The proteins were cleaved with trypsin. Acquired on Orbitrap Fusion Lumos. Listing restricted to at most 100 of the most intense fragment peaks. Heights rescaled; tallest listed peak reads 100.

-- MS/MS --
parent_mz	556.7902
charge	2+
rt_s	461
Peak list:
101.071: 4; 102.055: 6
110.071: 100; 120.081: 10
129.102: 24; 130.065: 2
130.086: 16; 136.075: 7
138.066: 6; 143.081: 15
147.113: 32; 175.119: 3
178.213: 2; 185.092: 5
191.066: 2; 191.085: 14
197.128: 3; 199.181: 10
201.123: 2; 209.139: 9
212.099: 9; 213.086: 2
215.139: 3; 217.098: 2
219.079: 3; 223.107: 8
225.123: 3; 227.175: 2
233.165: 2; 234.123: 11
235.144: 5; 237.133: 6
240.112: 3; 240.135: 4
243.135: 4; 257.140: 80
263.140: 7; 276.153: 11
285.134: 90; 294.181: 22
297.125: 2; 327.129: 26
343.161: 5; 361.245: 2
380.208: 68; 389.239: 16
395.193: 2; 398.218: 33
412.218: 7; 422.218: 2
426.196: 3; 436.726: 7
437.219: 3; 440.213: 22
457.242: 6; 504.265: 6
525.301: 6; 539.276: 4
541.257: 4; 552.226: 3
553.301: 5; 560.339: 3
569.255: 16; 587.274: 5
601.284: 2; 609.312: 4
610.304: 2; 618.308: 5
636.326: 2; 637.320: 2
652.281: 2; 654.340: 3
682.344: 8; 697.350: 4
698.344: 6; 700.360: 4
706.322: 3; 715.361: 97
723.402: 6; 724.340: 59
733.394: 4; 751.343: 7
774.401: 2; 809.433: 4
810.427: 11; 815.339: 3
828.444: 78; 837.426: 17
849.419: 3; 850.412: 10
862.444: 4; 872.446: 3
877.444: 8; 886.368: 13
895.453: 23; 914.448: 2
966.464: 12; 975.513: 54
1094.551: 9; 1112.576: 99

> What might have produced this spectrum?
HFLPNDLEK
Conf.: almost certain, 99%
Other contenders: n/a

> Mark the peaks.
147.113 = y1, 276.153 = y2, 389.239 = y3, 504.265 = y4, 618.308 = y5, 715.361 = y6, 828.444 = y7, 975.513 = y8, 285.134 = b2, 398.218 = b3, 609.312 = b5, 724.340 = b6, 837.426 = b7, 966.464 = b8, 129.102 = y1-H2O, 130.086 = y1-NH3, 601.284 = y5-NH3, 697.350 = y6-H2O, 810.427 = y7-H2O, 380.208 = b3-H2O, 257.140 = a2, 809.433 = a7, 1112.576 = prec, 215.139 = int LE-CO, 225.123 = int LE-H2O, 243.135 = int LE, 327.129 = int PND, 343.161 = int NDL, 440.213 = int LPND, 569.255 = int PNDLE, 102.055 = imm. E, 110.071 = imm. H, 120.081 = imm. F

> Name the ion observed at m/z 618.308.
The annotation at m/z 618.308 is y5, which stands for the last 5 residues (NDLEK), charge 1+.

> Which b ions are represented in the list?
b2, b3, b5, b6, b7 and b8.

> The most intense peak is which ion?
Ion: imm. H. m/z: 110.071. Corresponds to the immonium ion of histidine.

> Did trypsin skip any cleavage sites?
No missed sites.